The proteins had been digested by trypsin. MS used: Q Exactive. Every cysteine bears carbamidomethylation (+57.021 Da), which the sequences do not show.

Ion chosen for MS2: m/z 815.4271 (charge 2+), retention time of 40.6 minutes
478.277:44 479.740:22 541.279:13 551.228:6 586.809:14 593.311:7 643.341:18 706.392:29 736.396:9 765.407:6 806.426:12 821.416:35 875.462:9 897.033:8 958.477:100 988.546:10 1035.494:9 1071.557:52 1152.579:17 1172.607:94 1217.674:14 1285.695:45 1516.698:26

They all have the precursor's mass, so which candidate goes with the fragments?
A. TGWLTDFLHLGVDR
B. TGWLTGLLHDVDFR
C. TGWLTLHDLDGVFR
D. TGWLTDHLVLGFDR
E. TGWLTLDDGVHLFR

C. How many b and y ions does each candidate match? 6 for A, 6 for B, 13 for C, 7 for D and 8 for E.

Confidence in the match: 0.99
Fragment annotation:
| m/z | ion |
|---|---|
| 478.277 | y4 |
| 593.311 | y5 |
| 706.392 | y6 |
| 821.416 | y7 |
| 958.477 | y8 |
| 479.740 | y8++ |
| 1071.557 | y9 |
| 1172.607 | y10 |
| 586.809 | y10++ |
| 1285.695 | y11 |
| 643.341 | y11++ |
| 736.396 | y12++ |
| 1152.579 | b10 |
| 541.279 | b5-H2O |
| 806.426 | prec-H2O++ |